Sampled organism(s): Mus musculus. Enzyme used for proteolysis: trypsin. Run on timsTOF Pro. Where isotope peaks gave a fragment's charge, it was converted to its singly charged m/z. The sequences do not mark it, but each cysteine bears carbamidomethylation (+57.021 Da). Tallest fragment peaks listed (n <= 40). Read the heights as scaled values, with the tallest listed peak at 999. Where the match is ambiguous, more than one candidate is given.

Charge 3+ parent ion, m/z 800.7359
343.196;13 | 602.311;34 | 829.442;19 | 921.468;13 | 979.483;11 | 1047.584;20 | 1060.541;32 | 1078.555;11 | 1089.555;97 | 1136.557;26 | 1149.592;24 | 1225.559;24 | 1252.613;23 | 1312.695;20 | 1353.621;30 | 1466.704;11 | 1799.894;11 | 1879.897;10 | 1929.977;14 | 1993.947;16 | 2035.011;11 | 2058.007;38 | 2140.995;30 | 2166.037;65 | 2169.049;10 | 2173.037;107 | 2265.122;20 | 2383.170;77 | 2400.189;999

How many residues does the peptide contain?
Residue count: 20.

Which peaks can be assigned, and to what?
343.196,b3
921.468,y15^2
1047.584,y9
1136.557,y19^2
1225.559,b10
1312.695,y11
1353.621,b11
1466.704,b12
1879.897,b16
1993.947,b17
2058.007,y17
2140.995,b18
2173.037,y18
2400.189,p

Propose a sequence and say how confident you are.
{"KVN[+0.9840]ESTQNWHQLENIGNFIK": 0.98}

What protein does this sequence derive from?
Calponin-1 (Cnn1, Q08091), residues 74 to 93.

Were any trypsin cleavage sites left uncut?
1 left uncut: after K1.